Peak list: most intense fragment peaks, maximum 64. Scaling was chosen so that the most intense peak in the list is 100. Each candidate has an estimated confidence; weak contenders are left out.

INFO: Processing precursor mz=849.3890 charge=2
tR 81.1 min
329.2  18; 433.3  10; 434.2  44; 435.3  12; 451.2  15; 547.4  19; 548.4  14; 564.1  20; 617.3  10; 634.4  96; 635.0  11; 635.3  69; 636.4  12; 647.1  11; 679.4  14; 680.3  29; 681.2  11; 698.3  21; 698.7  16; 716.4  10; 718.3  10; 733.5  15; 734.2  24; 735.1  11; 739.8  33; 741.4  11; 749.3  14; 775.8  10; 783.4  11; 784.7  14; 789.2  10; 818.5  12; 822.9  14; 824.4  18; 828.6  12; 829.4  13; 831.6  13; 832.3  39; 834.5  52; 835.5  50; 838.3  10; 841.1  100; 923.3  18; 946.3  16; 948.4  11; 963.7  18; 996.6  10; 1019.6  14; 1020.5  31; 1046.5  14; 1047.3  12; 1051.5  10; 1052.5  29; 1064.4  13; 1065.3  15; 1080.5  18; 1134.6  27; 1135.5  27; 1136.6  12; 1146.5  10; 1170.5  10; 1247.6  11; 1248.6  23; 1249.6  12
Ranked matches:
- YGDDLDGQTVSLC[Carbamidomethyl]VR, 99%
Modifications: carbamidomethylation on C13
Molecular formula: C70H112N20O27S
Precursor error: -5.4 ppm
Bonds covered: 9 of 14
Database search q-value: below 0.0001
Organism: Prymnesium parvum
Measured neutral mass: 1696.763 Da
Peak annotations:
634.4: y5
834.5: y7
434.2: y3
739.8: y13++
1134.6: y10
547.4: y4
451.2: b4
733.5: y6
1019.6: y9
679.4: b6
1046.5: b10-H2O
435.3: y3 M+1
1247.6: y11
948.4: b9-NH3
718.3: b7-H2O

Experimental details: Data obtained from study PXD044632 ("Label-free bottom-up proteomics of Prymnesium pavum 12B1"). Taxon: Prymnesium parvum. Experimental condition: strain: 12B1; material: lyophilized cell pellet; extract: tryptic peptides (urea/SDS lysate). The protease here was trypsin. Peptides were fragmented with CID and the spectra were recorded on Orbitrap Fusion. Fragments were measured at unit resolution, so match them within 0.5 m/z.